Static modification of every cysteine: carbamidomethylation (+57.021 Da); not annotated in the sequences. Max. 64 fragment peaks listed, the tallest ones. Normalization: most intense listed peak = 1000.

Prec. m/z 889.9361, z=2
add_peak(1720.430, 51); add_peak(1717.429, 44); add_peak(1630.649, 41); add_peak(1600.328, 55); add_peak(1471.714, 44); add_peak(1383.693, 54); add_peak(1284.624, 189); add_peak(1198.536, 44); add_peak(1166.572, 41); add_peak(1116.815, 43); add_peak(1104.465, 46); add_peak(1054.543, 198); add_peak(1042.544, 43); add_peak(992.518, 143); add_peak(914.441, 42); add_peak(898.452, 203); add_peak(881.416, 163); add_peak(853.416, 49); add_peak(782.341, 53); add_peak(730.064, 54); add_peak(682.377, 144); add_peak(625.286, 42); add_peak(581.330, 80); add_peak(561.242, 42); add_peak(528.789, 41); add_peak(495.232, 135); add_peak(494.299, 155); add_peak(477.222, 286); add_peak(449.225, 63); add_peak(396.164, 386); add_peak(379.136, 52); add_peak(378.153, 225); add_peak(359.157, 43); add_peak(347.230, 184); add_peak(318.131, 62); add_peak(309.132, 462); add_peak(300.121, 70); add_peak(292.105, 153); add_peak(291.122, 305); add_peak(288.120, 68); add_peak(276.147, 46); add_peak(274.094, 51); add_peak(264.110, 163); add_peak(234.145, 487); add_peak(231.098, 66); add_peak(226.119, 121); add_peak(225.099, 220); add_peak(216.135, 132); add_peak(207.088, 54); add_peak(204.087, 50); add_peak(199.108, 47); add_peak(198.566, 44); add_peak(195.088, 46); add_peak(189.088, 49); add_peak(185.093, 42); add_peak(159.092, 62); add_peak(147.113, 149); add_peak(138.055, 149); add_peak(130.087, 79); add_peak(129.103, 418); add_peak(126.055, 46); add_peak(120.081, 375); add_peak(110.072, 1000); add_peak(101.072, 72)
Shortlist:
#1 NGHSVTEGVSETSFLSK (99%)
Calculated monoisotopic mass: 1777.8483 Da
Mass error: +5.3 ppm
Backbone bonds with an ion: 12 of 16
Assigned peaks:
add_peak(1720.430, 51) = ?; add_peak(1717.429, 44) = ?; add_peak(1630.649, 41) = ?; add_peak(1600.328, 55) = ?; add_peak(1471.714, 44) = ?; add_peak(1383.693, 54) = y13; add_peak(1284.624, 189) = y12; add_peak(1198.536, 44) = b12; add_peak(1166.572, 41) = y11-17; add_peak(1116.815, 43) = ?; add_peak(1104.465, 46) = ?; add_peak(1054.543, 198) = y10; add_peak(1042.544, 43) = ?; add_peak(992.518, 143) = ?; add_peak(914.441, 42) = ?; add_peak(898.452, 203) = y8; add_peak(881.416, 163) = b9; add_peak(853.416, 49) = a9; add_peak(782.341, 53) = b8; add_peak(730.064, 54) = ?; add_peak(682.377, 144) = y6; add_peak(625.286, 42) = ?; add_peak(581.330, 80) = y5; add_peak(561.242, 42) = ?; add_peak(528.789, 41) = ?; add_peak(495.232, 135) = b5; add_peak(494.299, 155) = y4; add_peak(477.222, 286) = b5-18; add_peak(449.225, 63) = ?; add_peak(396.164, 386) = b4; add_peak(379.136, 52) = b4-17; add_peak(378.153, 225) = b4-18; add_peak(359.157, 43) = ?; add_peak(347.230, 184) = y3; add_peak(318.131, 62) = internal SET; add_peak(309.132, 462) = b3; add_peak(300.121, 70) = internal SET-18; add_peak(292.105, 153) = b3-17; add_peak(291.122, 305) = b3-18; add_peak(288.120, 68) = internal TEG; add_peak(276.147, 46) = ?; add_peak(274.094, 51) = ?; add_peak(264.110, 163) = ?; add_peak(234.145, 487) = y2; add_peak(231.098, 66) = internal TE; add_peak(226.119, 121) = ?; add_peak(225.099, 220) = internal HS; add_peak(216.135, 132) = y2-18; add_peak(207.088, 54) = internal HS-18; add_peak(204.087, 50) = ?; add_peak(199.108, 47) = ?; add_peak(198.566, 44) = ?; add_peak(195.088, 46) = internal GH; add_peak(189.088, 49) = internal TS; add_peak(185.093, 42) = ?; add_peak(159.092, 62) = ?; add_peak(147.113, 149) = y1; add_peak(138.055, 149) = ?; add_peak(130.087, 79) = y1-17; add_peak(129.103, 418) = y1-18; add_peak(126.055, 46) = ?; add_peak(120.081, 375) = immonium F; add_peak(110.072, 1000) = immonium H; add_peak(101.072, 72) = ?

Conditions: This one is from Homo sapiens. Sample details: strain: EBV-transformed B-lymphoblastoid cell line; material: cells; medium: RPMI with 10% fetal calf serum; extract: HLA-DQ bound peptides, anti-DQ affinity purification and acid elution; method: nano-LC C18, Q Exactive data-dependent acquisition, positive mode. The method of fragmentation was HCD.